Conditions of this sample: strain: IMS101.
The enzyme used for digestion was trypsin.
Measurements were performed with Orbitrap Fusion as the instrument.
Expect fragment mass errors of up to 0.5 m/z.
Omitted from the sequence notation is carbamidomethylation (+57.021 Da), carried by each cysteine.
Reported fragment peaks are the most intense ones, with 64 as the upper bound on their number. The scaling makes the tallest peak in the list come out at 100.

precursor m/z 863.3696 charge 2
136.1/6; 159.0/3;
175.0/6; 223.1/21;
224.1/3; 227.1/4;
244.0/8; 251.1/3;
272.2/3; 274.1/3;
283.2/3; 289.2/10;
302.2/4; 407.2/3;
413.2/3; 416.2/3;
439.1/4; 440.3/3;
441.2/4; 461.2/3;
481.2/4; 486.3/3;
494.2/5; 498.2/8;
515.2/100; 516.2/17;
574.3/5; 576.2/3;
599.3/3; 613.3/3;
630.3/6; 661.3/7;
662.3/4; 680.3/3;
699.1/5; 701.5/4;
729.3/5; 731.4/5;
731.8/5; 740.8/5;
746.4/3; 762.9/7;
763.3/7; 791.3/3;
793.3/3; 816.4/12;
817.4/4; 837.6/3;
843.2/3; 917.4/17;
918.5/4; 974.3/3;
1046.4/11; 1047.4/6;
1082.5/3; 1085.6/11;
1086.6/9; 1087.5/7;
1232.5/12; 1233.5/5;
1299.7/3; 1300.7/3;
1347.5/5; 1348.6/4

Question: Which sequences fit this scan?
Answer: {"SYQDWETSVDPENR": 0.99}

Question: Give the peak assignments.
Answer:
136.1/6 [immonium Y]; 159.0/3 [immonium W];
175.0/6 [y1]; 223.1/21 [a2];
224.1/3 [unknown]; 227.1/4 [unknown];
244.0/8 [unknown]; 251.1/3 [b2];
272.2/3 [y2-NH3]; 274.1/3 [unknown];
283.2/3 [unknown]; 289.2/10 [y2];
302.2/4 [unknown]; 407.2/3 [unknown];
413.2/3 [unknown]; 416.2/3 [unknown];
439.1/4 [unknown]; 440.3/3 [unknown];
441.2/4 [unknown]; 461.2/3 [unknown];
481.2/4 [unknown]; 486.3/3 [unknown];
494.2/5 [b4]; 498.2/8 [y4-NH3];
515.2/100 [y4]; 516.2/17 [y4 isotope];
574.3/5 [unknown]; 576.2/3 [unknown];
599.3/3 [unknown]; 613.3/3 [y5-NH3];
630.3/6 [y5]; 661.3/7 [unknown];
662.3/4 [unknown]; 680.3/3 [b5];
699.1/5 [unknown]; 701.5/4 [unknown];
729.3/5 [y6]; 731.4/5 [unknown];
731.8/5 [unknown]; 740.8/5 [unknown];
746.4/3 [unknown]; 762.9/7 [unknown];
763.3/7 [unknown]; 791.3/3 [b6-H2O];
793.3/3 [unknown]; 816.4/12 [y7];
817.4/4 [y7 isotope]; 837.6/3 [unknown];
843.2/3 [unknown]; 917.4/17 [y8];
918.5/4 [y8 isotope]; 974.3/3 [unknown];
1046.4/11 [y9]; 1047.4/6 [y9 isotope];
1082.5/3 [unknown]; 1085.6/11 [unknown];
1086.6/9 [unknown]; 1087.5/7 [unknown];
1232.5/12 [y10]; 1233.5/5 [y10 isotope];
1299.7/3 [unknown]; 1300.7/3 [unknown];
1347.5/5 [y11]; 1348.6/4 [y11 isotope]

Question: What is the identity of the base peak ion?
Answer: The identity of the m/z 515.2 peak is y4: the last 4 residues (PENR), charge 1+.